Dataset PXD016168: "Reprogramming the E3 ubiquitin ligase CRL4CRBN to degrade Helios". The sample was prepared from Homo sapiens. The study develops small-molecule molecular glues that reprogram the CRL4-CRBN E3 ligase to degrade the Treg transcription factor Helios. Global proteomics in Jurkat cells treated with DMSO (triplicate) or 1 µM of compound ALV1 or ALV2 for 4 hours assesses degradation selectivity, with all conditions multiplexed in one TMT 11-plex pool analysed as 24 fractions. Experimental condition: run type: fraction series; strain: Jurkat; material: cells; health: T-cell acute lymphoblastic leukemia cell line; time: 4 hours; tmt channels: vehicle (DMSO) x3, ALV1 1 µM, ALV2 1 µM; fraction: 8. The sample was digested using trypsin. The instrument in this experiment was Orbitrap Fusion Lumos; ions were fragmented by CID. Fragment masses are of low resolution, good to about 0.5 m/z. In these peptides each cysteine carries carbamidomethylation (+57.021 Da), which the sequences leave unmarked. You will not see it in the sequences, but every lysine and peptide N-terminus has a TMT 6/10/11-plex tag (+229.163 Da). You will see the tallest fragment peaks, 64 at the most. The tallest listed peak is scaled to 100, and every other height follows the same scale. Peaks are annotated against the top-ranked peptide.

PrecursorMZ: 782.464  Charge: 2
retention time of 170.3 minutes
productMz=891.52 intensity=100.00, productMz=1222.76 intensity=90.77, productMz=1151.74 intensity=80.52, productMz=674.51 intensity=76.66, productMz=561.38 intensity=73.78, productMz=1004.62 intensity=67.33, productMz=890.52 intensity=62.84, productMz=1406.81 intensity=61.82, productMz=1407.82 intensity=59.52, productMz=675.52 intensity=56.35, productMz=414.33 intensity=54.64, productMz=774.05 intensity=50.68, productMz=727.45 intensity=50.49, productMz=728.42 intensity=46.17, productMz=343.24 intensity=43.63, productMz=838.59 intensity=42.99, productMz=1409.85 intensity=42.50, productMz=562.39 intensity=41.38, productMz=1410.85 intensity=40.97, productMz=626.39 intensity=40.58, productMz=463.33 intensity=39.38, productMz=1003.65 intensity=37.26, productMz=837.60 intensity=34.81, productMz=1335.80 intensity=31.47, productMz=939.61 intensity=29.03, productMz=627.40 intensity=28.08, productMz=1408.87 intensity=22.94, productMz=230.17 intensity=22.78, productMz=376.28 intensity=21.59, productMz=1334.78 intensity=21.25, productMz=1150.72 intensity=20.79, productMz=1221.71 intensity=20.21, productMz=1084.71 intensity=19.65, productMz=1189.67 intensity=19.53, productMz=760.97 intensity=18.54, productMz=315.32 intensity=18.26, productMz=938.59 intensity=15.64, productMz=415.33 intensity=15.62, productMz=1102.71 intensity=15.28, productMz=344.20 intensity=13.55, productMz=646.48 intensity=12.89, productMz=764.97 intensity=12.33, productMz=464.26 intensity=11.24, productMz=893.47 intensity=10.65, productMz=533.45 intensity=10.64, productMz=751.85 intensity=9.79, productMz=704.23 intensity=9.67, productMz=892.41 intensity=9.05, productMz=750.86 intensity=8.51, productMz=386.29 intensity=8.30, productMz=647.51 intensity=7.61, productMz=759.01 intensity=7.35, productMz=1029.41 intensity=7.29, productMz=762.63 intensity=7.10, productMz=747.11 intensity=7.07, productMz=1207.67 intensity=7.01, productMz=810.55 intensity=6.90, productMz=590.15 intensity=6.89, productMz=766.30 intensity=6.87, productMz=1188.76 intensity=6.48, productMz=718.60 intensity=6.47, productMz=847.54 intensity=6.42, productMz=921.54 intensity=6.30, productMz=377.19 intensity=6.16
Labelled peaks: a1 315.32, b1 343.24, y1 376.28, y1+i 377.19, a2 386.29, b2 414.33, b2+i 415.33, y2 463.33, y2+i 464.26, a3 533.45, b3 561.38, y3 626.39, a4 646.48, b4 674.51, y4 727.45, b5 837.60, y5 890.52, b6-NH3 921.54, b6 938.59, y6 1003.65, y7 1150.72, b8 1188.76, y8 1221.71
Assignment: LAFLYTYSK
Reliability: 0.99
Mods: only the fixed ones; Molecular formula: C71[13C]8H120N12[15N]2O18; Monoisotopic mass: 1562.9114 Da; Bonds covered: 8 of 8; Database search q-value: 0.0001; Species: Homo sapiens